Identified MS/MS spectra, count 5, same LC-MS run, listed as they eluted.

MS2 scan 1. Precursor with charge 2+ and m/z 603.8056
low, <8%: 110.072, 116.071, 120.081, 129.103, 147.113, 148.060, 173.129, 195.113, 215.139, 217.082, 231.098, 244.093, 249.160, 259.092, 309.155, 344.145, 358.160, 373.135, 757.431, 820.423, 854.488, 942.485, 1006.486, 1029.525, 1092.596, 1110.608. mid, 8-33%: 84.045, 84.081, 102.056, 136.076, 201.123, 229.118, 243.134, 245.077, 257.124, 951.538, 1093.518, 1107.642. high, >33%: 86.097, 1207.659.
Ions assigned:
147.113	y1
820.423	y7
1006.486	y9
1093.518	y10
201.123	b2
129.103	y1-H2O
942.485	y9-CH4SO
1029.525	y10-CH4SO
173.129	a2
84.045	imm(E-H2O)
84.081	imm(K-NH3)
86.097	imm(L/I)
102.056	imm(E)
Hits:
  ISGENLM[Oxidation]VEAK [90%]

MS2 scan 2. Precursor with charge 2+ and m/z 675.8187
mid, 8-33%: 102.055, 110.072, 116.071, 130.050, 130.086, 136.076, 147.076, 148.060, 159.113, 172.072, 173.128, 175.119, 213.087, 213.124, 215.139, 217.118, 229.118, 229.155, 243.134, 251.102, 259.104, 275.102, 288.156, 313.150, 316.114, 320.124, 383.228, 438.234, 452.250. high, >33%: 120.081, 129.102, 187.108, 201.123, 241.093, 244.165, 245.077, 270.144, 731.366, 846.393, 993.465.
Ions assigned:
175.119	y1
731.366	y7
846.393	y8
993.465	y9
172.072	b2
259.104	b3
241.093	b3-H2O
320.124	int. FDG
102.055	imm(E)
120.081	imm(F)
Hits:
  GNSVFDGELEAGR [99%]

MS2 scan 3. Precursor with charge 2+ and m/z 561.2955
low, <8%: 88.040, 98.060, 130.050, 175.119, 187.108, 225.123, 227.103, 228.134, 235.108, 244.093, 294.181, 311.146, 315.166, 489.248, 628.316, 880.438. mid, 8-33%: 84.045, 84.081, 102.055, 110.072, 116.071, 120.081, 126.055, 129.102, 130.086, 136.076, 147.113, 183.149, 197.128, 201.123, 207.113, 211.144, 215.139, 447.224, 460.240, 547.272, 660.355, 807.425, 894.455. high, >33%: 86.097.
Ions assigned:
147.113	y1
460.240	y4
547.272	y5
660.355	y6
807.425	y7
894.455	y8
228.134	b3
315.166	b4
129.102	y1-H2O
130.086	y1-NH3
201.123	int. LS
207.113	int. SF-CO
235.108	int. SF
84.045	imm(E-H2O)
84.081	imm(K-NH3)
86.097	imm(L/I)
102.055	imm(E)
120.081	imm(F)
Hits:
  GGLSFISPSEK [99%]

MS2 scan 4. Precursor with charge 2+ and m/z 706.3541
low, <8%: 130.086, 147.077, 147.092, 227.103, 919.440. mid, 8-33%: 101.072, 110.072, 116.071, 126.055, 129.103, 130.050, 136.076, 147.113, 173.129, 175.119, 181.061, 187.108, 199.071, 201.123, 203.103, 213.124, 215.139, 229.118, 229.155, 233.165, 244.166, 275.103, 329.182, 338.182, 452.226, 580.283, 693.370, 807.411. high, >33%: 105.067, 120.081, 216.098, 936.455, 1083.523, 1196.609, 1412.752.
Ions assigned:
175.119	y1
338.182	y2
452.226	y3
580.283	y4
693.370	y5
807.411	y6
936.455	y7
1083.523	y8
1196.609	y9
216.098	b2
329.182	b3
199.071	b2-NH3
101.072	imm(Q)
120.081	imm(F)
136.076	imm(Y)
Hits:
  SQLFENLQNYR [99%]

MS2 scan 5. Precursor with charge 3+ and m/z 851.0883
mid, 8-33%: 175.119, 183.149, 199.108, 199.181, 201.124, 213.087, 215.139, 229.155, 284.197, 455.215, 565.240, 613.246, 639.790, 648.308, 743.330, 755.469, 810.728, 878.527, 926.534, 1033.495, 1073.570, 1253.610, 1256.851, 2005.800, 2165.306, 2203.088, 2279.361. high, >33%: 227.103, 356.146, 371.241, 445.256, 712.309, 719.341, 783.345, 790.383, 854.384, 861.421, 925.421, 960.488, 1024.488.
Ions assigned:
175.119	y1
565.240	y4
712.309	y5
783.345	y6
854.384	y7
925.421	y8
1024.488	y9
284.197	b3
755.469	b8
926.534	b10
1073.570	b11
648.308	y5-CH4SO
790.383	y7-CH4SO
861.421	y8-CH4SO
960.488	y9-CH4SO
199.181	a2
356.146	int. PEE
455.215	int. PEEV
Hits:
  LLGASSLINGM[Oxidation]PEEVVAAAFNM[Oxidation]ER [90%]

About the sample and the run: Proteins were subjected to digestion with trypsin. The mass spectrometer used for acquisition was Q Exactive.